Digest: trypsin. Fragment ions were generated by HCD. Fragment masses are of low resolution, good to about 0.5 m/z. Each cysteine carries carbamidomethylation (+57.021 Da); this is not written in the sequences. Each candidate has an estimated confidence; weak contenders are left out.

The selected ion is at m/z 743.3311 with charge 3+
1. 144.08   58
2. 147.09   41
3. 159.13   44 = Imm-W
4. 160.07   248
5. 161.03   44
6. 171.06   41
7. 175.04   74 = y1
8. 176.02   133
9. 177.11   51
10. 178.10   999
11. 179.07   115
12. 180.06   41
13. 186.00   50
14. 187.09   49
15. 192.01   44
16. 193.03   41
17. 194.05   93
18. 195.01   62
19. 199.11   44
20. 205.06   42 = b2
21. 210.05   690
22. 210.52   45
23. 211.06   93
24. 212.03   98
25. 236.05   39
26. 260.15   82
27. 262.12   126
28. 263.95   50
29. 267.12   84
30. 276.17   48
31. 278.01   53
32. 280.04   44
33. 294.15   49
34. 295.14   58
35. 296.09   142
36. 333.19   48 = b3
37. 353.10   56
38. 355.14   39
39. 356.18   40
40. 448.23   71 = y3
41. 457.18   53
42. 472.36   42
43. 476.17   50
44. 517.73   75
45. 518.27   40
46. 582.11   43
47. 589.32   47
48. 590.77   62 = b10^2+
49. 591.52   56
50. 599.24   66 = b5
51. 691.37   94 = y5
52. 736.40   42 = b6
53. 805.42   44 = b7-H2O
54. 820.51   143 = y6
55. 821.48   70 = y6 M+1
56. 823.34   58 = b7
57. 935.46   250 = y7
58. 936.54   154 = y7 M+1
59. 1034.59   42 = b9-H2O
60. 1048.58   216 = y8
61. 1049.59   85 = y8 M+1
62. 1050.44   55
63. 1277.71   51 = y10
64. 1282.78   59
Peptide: FGQEHHSQTQLDENESWR - 0.99
Mods: none
Error: +1.6 ppm
Matched intensity: 27%
Bond coverage: 12 of 17
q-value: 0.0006